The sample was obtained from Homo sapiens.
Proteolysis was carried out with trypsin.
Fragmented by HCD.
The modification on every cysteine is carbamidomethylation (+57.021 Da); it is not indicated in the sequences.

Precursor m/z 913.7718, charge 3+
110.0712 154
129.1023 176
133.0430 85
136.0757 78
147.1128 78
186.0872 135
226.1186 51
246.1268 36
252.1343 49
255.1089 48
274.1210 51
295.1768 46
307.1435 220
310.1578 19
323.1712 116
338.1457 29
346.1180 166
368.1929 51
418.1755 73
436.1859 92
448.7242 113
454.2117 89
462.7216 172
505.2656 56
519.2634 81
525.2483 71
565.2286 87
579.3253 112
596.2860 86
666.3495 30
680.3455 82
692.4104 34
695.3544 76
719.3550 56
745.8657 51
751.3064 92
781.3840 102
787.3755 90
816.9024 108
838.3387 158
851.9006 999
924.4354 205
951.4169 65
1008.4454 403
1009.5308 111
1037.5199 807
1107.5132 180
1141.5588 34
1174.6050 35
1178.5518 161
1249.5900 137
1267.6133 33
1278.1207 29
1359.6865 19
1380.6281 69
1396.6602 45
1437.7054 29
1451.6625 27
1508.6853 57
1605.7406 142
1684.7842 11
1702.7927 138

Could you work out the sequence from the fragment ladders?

The precursor is at m/z 913.7718, its charge is 3+, and its neutral mass is 2738.294 Da.

y ladder, starting at 19.018 for water plus a proton, read from the C-terminus:
y1 147.1128: +128.0950 = K
y2 307.1435: +160.0307 = C(+57.02)
y3 436.1859: +129.0424 = E
y4 565.2286: +129.0427 = E
y5 751.3064: +186.0778 = W
y6 838.3387: +87.0323 = S
y7 951.4169: +113.0782 = L/I
y8 1008.4454: +57.0285 = G
y9 1107.5132: +99.0678 = V
y10 1178.5518: +71.0386 = A
y11 1249.5900: +71.0382 = A
y12 1380.6281: +131.0381 = M
y13 1451.6625: +71.0344 = A
y14 1508.6853: +57.0228 = G
y15 1605.7406: +97.0553 = P
y16 1702.7927: +97.0521 = P
Last y ion to whole peptide (MH+): 1036.51 = an open gap

Series: b; read from: N-terminus; start: a proton (1.007):
b2 186.0872: +185.0799 = perhaps A + N, or G + Q (order unknown)
b3 346.1180: +160.0308 = C(+57.02)
b(n) 787.3755: +441.2575 = an open gap
b(n) 924.4354: +137.0599 = H
b(n) 1037.5199: +113.0845 = L/I
b(n) 1359.6865: +322.1666 = an open gap

Together the steps give <185.0799>C<441.2575>HLPPGAMAAVGLSWEECK, with each open stretch written as its mass. L = Leu or Ile.

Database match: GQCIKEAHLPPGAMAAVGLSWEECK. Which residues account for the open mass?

GQ weighs 185.080, for the gap of 185.0799.
IKEA weighs 441.259, for the gap of 441.2575.
The whole peptide comes to 2738.298 Da, against 2738.294 measured.

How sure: 0.99
Assigned peaks: 110.0712 (immonium H) | 129.1023 (y1-H2O) | 133.0430 (immonium C(cam)) | 147.1128 (y1) | 186.0872 (b2) | 226.1186 (internal PGA) | 246.1268 (internal CI-CO) | 252.1343 (internal PPG) | 274.1210 (internal CI) | 307.1435 (y2) | 323.1712 (internal PPGA) | 338.1457 (internal EAH) | 346.1180 (b3) | 418.1755 (y3-H2O) | 436.1859 (y3) | 454.2117 (b8-NH3²⁺) | 462.7216 (b8²⁺) | 519.2634 (b9²⁺) | 525.2483 (internal PPGAMA) | 565.2286 (y4) | 680.3455 (b13²⁺) | 745.8657 (b14²⁺) | 751.3064 (y5) | 781.3840 (b15²⁺) | 787.3755 (b7) | 816.9024 (b16²⁺) | 838.3387 (y6) | 851.9006 (y16²⁺) | 924.4354 (b8) | 951.4169 (y7) | 1008.4454 (y8) | 1009.5308 (a9) | 1037.5199 (b9) | 1107.5132 (y9) | 1178.5518 (y10) | 1249.5900 (y11) | 1359.6865 (b13) | 1380.6281 (y12) | 1451.6625 (y13) | 1508.6853 (y14) | 1605.7406 (y15) | 1684.7842 (y16-H2O) | 1702.7927 (y16)